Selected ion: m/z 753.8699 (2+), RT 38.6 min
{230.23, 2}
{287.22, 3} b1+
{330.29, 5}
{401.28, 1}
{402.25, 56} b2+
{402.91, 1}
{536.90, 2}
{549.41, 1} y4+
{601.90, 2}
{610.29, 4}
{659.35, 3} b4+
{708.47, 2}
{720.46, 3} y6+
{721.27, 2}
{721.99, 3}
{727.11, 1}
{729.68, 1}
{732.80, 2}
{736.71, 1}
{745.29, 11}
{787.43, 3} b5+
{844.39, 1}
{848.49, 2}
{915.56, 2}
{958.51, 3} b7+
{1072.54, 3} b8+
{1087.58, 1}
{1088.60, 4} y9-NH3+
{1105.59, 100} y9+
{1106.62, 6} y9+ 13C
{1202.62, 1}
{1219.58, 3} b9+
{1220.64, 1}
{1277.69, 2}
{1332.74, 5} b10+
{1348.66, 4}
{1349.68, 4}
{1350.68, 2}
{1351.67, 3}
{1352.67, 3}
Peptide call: [TMT6plex]-GDPC[Carbamidomethyl]QGNNFLR
Conf.: 99%
PTMs: a TMT 6/10/11-plex tag on the N-terminus and carbamidomethylation on C4
Elemental formula: C60[13C]4H100N19[15N]O20S
Calculated monoisotopic mass: 1505.7248 Da
Explained intensity: 74%
Backbone bonds with an ion: 8 of 10
Source protein: PAN2-PAN3 deadenylation complex catalytic subunit PAN2 (PAN2, Q504Q3)
Protein positions: 572-582
Protein's organism: Homo sapiens
Neutral mass: 1505.725 Da

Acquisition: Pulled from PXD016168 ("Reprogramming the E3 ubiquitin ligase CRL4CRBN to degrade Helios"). The sample was obtained from Homo sapiens. Recorded for this sample: run type: fraction series; strain: Jurkat; material: cells; health: T-cell acute lymphoblastic leukemia cell line; time: 4 hours; tmt channels: vehicle (DMSO) x3, ALV1 1 µM, ALV2 1 µM; fraction: 11. The peptides come from proteins digested with trypsin. Precursors were fragmented using CID; instrument: Orbitrap Fusion Lumos. Expect fragment mass errors of up to 0.5 m/z.